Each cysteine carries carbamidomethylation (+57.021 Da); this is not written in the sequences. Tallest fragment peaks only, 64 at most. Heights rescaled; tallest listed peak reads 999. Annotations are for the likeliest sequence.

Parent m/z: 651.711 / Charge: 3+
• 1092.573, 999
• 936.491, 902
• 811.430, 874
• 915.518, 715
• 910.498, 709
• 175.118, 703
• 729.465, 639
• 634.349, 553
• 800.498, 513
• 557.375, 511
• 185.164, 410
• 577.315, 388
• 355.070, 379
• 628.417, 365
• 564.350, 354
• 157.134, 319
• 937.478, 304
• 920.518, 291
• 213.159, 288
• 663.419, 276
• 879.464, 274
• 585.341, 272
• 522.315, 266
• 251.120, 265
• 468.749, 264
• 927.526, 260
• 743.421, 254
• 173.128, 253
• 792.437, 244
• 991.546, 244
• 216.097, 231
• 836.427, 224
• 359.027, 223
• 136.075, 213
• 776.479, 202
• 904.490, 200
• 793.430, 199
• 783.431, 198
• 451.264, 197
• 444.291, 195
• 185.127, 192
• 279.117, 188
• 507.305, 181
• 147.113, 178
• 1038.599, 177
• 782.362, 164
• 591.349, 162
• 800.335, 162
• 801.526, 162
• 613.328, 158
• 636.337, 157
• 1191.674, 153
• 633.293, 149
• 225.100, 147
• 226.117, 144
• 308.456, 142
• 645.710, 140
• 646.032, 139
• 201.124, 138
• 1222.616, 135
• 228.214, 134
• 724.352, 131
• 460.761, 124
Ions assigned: 173.128 -> a2, 175.118 -> y1, 201.124 -> b2, 444.291 -> y4, 522.315 -> y10(2+), 557.375 -> y5, 577.315 -> b10(2+), 585.341 -> b5, 628.417 -> y6, 645.710 -> p-H2O(3+), 646.032 -> p-NH3(3+), 729.465 -> y7, 783.431 -> a7, 793.430 -> b7-H2O, 800.498 -> y8, 811.430 -> b7, 910.498 -> b8, 915.518 -> y9, 927.526 -> y17(2+), 1038.599 -> b9
Likeliest peptide: VTERVPEVKDATAIVLGR
Confidence: 99%
Theoretical neutral mass: 1952.1055 Da
Cleavages seen: 12 of 17
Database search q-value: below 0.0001
Species: Bacillus atrophaeus
Order taken from the database: E3-V5, P6-E7, V15-G17
Further peaks fit a co-eluting peptide: HSIIIVAEGVGSGVEFGKR, charge 3, m/z 652.36; its peaks: 225.100 -> b2, 451.264 -> b4, 507.305 -> y4, 564.350 -> b5, 663.419 -> b6, 792.437 -> y7, 879.464 -> y8, 920.518 -> b9, 936.491 -> y9, 1092.573 -> y11

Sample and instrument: The origin of the sample is Bacillus atrophaeus ATCC 9372. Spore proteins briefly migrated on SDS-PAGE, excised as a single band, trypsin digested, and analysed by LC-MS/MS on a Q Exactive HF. Sample conditions: strain: ATCC 9372; material: spores; extract: SDS-PAGE single band, trypsin digest. The protein sample was treated with trypsin for digestion. The instrument in this experiment was Q Exactive HF.